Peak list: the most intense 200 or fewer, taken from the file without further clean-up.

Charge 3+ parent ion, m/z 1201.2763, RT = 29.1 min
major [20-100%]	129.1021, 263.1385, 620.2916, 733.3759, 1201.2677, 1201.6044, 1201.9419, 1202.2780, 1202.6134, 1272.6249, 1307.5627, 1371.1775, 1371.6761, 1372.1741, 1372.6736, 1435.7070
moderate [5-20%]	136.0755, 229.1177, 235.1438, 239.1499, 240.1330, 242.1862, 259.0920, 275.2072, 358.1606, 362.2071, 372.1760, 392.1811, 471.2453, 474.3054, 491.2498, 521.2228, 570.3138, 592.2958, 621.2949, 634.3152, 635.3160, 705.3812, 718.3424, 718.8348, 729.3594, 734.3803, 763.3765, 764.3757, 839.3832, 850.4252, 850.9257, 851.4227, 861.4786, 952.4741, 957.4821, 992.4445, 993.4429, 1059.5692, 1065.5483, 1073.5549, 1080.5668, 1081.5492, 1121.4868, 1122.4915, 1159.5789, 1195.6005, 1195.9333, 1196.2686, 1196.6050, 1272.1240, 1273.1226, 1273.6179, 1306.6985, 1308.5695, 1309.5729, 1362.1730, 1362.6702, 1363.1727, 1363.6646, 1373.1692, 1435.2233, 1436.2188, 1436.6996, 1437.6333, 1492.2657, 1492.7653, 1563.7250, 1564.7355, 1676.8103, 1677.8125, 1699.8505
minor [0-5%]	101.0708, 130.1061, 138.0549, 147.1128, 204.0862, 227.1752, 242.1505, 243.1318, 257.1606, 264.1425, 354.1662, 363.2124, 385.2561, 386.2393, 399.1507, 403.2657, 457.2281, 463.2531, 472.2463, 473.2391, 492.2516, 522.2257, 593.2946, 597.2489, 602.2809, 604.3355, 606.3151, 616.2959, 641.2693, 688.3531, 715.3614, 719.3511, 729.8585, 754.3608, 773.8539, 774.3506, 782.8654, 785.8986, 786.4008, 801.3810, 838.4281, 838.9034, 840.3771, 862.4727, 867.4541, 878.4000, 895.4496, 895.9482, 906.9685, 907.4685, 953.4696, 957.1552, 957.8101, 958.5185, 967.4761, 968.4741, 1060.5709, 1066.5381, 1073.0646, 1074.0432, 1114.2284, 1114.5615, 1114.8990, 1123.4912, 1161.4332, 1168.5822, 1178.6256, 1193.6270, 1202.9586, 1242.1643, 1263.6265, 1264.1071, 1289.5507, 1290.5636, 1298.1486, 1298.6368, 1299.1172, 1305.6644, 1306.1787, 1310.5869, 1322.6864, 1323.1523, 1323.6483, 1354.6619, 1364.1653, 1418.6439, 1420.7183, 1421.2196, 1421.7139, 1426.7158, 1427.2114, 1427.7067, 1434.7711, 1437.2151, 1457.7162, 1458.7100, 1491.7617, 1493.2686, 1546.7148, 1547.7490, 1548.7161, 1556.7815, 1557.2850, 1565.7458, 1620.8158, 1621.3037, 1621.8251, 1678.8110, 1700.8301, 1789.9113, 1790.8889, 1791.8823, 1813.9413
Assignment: VYVEELKPTPEGDLEILLQKWENDEC(cam)AQKK
Assignment confidence: 0.99
Modifications: carbamidomethylation on C26 | Elemental formula: C160H253N39O53S | Theoretical neutral mass: 3600.8022 Da | Error: +1.4 ppm | Matched intensity: 77% | Backbone bonds with an ion: 24 of 29 | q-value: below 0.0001 | Neutral mass: 3600.807 Da | Residues the ladder does not order: V1-Y2, P10-D13, E25-C26
Identified fragments: 1371.6761: y23^2+i, 1201.9419: prec^3+2i, 1201.6044: prec^3+i, 1372.1741: y23^2+2i, 1371.1775: y23^2, 1202.2780: prec^3+3i, 129.1021: y1-H2O, 1372.6736: y23^2+3i, 263.1385: b2, 1307.5627: y10, 1201.2677: prec^3, 620.2916: b5, 1272.6249: y21^2+i, 733.3759: b6, 1308.5695: y10+i, 1363.1727: y23-NH3^2+i, 235.1438: a2, 358.1606: int(VEE), 1273.1226: y21^2+2i, 521.2228: int(YVEE), 1362.6702: y23-NH3^2, 1272.1240: y21^2, 763.3765: y6, 850.4252: b15^2, 1121.4868: y9, 362.2071: b3, 1435.2233: y24^2, 491.2498: b4, 850.9257: b15^2+i, 1195.9333: prec-NH3^3+i, 1363.6646: y23-NH3^2+2i, 992.4445: y8, 1195.6005: prec-NH3^3, 471.2453: int(VEEL), 275.2072: y2, 1273.6179: y21^2+3i, 734.3803: b6+i, 621.2949: b5+i, 136.0755: Y immonium, 1196.2686: prec-NH3^3+2i, 1196.6050: prec-NH3^3+3i, 229.1177: int(VE), 1676.8103: y13, 1492.7653: y25^2+2i, 372.1760: int(EEL), 1362.1730: y23-H2O^2, 1564.7355: y12+i, 1563.7250: y12, 1309.5729: y10+2i, 1492.2657: y25^2+i, 1122.4915: y9+i, 1059.5692: b9, 705.3812: a6, 592.2958: a5, 242.1862: int(LK), 392.1811: int(YVE), 729.3594: b13^2, 1677.8125: y13+i, 861.4786: b7, 993.4429: y8+i, 259.0920: int(EE), 718.3424: y11^2, 764.3757: y6+i, 1699.8505: b15, 851.4227: b15^2+2i, 474.3054: y4, 878.4000: y7, 264.1425: b2+i, 1364.1653: y23-NH3^2+3i, 729.8585: b13^2+i, 1457.7162: b13, 147.1128: y1, 907.4685: b16^2+i, 1073.0646: y17^2, 1427.2114: y24-NH3^2+i, 257.1606: int(QK), 101.0708: Q immonium, 1565.7458: y12+2i, 1263.6265: y21-NH3^2, 597.2489: int(PTPEGD), 1491.7617: y25^2, 906.9685: b16^2, 1290.5636: y10-H2O+i, 399.1507: int(PEGD), 242.1505: int(LQ), 1060.5709: b9+i, 403.2657: y3, 522.2257: int(YVEE)+i, 1493.2686: y25^2+3i, 773.8539: y12-NH3^2, 838.9034: y13^2, 243.1318: int(EL), 895.4496: y14^2, 786.4008: b14^2+i, 602.2809: b5-H2O, 1289.5507: y10-H2O, 1621.3037: y27^2+i, 1458.7100: b13+i, 895.9482: y14^2+i, 1426.7158: y24-NH3^2, 1678.8110: y13+2i, 785.8986: b14^2, 1418.6439: y11-NH3, 463.2531: a4, 130.1061: y1-H2O+i, 958.5185: b8, 492.2516: b4+i, 354.1662: int(EEL-H2O), 1123.4912: y9+2i, 227.1752: int(IL), 774.3506: y12-NH3^2+i, 1427.7067: y24-NH3^2+2i, 472.2463: int(VEEL)+i, 473.2391: b4-H2O, 1310.5869: y10+3i, 386.2393: y3-NH3, 715.3614: b6-H2O, 363.2124: b3+i, 385.2561: y3-H2O, 1620.8158: y27^2, 593.2946: a5+i

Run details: Digestion protease: trypsin. Run on Orbitrap Exploris 480.